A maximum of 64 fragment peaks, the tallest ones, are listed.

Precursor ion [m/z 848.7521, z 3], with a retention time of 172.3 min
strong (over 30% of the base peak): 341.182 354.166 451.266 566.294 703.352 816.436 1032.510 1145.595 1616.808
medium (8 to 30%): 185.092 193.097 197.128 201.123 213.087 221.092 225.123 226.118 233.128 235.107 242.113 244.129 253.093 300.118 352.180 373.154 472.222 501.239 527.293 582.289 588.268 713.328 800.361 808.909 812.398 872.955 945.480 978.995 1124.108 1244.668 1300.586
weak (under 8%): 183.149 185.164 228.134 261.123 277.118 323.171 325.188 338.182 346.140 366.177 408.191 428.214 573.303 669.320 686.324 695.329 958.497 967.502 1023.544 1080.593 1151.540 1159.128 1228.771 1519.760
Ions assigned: 338.182: y2 +YR, 451.266: y3 +L, 566.294: y4 +D, 703.352: y5 +H, 352.180: y5++, 816.436: y6 +I, 945.480: y7 +E, 1032.510: y8 +S, 1145.595: y9 +I, 573.303: y9++, 1244.668: y10 +V, 1519.760: y13 +GSM, 1616.808: y14 +P, 808.909: y14++, 872.955: y15++ +K, 978.995: y17++ +PD, 225.123: b2 +(pyro)-QI, 354.166: b3 +E, 501.239: b4 +F, 588.268: b5 +S, 1300.586: b12, 686.324: y5-NH3, 1151.540: b11-H2O, 197.128: a2, 185.092: int SP, 201.123: int IS, 213.087: int PD, 235.107: int FS, 242.113: int PGS, 244.129: int DK, 253.093: int HD, 277.118: int EF, 300.118: int SPD, 341.182: int PDK, 366.177: int IHD, 373.154: int PGSM, 428.214: int SPDK, 472.222: int PGSMV, 582.289: int PDKPGS
Peptide: (pyro)-QIEFSPDKPGSMVISEIHDLYR - very strong, 99%
PTMs: cyclisation to pyroglutamate on the N-terminus
Elemental formula: C114H174N28O36S
Precursor mass error: -0.8 ppm
Backbone bonds with an ion: 16 of 21
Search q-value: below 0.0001
Protein: Elongation factor G (fusA-2, Q8KG26)
Location: 182-203
Neutral mass: 2543.234 Da
Order taken from the database: Q1-I2, P6-D7, G10-M12, Y21-R22

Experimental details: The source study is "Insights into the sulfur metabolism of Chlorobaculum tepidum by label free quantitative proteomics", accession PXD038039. Source organism: Chlorobaculum tepidum TLS. Recorded for this sample: material: whole cell lysate; time: 40 hours post incubation. Digested with trypsin. The data were collected using HCD fragmentation.